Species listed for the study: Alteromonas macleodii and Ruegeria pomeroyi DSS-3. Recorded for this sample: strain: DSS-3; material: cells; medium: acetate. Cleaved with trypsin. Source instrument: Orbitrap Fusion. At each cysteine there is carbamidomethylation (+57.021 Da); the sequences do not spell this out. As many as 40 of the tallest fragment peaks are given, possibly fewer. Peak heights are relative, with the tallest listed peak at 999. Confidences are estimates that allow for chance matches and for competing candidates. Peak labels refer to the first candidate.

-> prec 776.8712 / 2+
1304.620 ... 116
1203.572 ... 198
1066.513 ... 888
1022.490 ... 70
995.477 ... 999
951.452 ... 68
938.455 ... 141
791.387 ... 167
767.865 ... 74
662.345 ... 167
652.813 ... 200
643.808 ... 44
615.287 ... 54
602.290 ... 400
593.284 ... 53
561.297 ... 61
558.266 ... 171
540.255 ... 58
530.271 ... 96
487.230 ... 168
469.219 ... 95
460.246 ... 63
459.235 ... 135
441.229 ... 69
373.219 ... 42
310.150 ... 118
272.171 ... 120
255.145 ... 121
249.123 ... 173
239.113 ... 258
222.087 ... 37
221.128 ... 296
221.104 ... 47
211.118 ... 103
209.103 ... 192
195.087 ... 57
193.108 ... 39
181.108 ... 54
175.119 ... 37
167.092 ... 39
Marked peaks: {"y1": 175.119, "int(HA-28)": 181.108, "int(HA)": 209.103, "int(TH-28)": 211.118, "int(TH-18)": 221.104, "a2": 221.128, "int(TH)": 239.113, "b2": 249.123, "y2-17": 255.145, "y2": 272.171, "int(THA)": 310.150, "y3": 373.219, "a4": 459.235, "y4": 460.246, "b4-18": 469.219, "b4": 487.230, "a5": 530.271, "b5-18": 540.255, "b5": 558.266, "y5": 561.297, "y11-18^2": 593.284, "y11^2": 602.290, "b6": 615.287, "y12-18^2": 643.808, "y12^2": 652.813, "y6": 662.345, "p-18^2": 767.865, "y7": 791.387, "y8": 938.455, "y9": 995.477, "y10": 1066.513, "y11": 1203.572, "y12": 1304.620}
Peptide matches:
  TFTHAGFETTSTPR: 99%
Modified residues: none | Molecular formula: C68H101N19O23 | Bond coverage: 12 of 13 | Precursor neutral mass: 1551.728 Da | Order not fixed by the main ion series: T1-F2